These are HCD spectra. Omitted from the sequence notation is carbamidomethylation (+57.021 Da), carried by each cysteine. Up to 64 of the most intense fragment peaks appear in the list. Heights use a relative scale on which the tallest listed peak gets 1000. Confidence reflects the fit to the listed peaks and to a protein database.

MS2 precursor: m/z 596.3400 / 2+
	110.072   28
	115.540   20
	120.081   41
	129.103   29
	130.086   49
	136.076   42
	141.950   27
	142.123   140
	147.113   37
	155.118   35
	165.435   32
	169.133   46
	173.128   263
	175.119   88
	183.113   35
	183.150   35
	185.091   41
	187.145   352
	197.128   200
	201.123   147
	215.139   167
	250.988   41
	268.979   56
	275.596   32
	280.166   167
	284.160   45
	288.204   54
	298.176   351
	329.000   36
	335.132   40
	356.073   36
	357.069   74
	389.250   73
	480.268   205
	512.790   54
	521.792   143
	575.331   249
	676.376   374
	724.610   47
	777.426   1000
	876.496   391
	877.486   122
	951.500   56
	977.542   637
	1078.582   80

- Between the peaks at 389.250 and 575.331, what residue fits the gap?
  The gap equals 186.081 and corresponds to tryptophan (W), which has a residue mass of 186.079.

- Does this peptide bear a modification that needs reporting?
  No.

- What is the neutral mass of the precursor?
  Take the m/z, subtract 1.00728, multiply what remains by 2, and you get 1190.665 Da.

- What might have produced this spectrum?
  1) LTTVTTWTIR: 99%

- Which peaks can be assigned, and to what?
  y1+ 175.12 | y2+ 288.20 | y3+ 389.25 | y4+ 575.33 | y5+ 676.38 | y6+ 777.43 | y7+ 876.50 | y8+ 977.54 | y9+ 1078.58 | b2+ 215.14 | y8-H2O++ 480.27 | b2-H2O+ 197.13 | b3-H2O+ 298.18 | a2+ 187.15 | TV-CO internal 173.13 | TV-H2O internal 183.11 | TV internal 201.12

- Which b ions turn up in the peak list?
  b2.

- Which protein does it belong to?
  Conserved oligomeric Golgi complex subunit 4 (COG4, Q9H9E3), residues 715 to 724.